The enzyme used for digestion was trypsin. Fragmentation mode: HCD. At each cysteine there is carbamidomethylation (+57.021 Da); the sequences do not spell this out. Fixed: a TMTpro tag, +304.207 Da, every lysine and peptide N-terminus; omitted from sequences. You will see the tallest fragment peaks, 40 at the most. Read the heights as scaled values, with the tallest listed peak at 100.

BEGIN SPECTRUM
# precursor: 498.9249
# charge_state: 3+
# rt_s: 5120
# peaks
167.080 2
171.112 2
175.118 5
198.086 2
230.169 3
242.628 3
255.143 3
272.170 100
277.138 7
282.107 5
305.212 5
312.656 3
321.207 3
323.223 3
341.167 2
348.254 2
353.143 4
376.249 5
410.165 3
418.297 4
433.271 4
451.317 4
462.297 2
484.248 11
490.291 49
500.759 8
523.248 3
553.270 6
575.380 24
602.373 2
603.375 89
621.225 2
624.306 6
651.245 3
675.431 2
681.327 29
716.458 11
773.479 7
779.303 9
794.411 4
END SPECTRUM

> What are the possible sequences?
AGGLLGAS[Phospho]PDPR [secure]

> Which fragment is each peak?
171.112  internal GL
175.118  y1
242.628  y4 2+
255.143  y2-NH3
272.170  y2
277.138  y5-H3PO4 2+
305.212  whole tag
312.656  y6-H3PO4 2+
341.167  y7-H3PO4 2+
348.254  a1
376.249  b1
433.271  b2
462.297  a3
484.248  y4
490.291  b3
553.270  y5-H3PO4
575.380  a4
603.375  b4
624.306  y6-H3PO4
651.245  y5
681.327  y7-H3PO4
716.458  b5
773.479  b6
779.303  y7
794.411  y8-H3PO4

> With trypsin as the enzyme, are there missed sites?
Zero.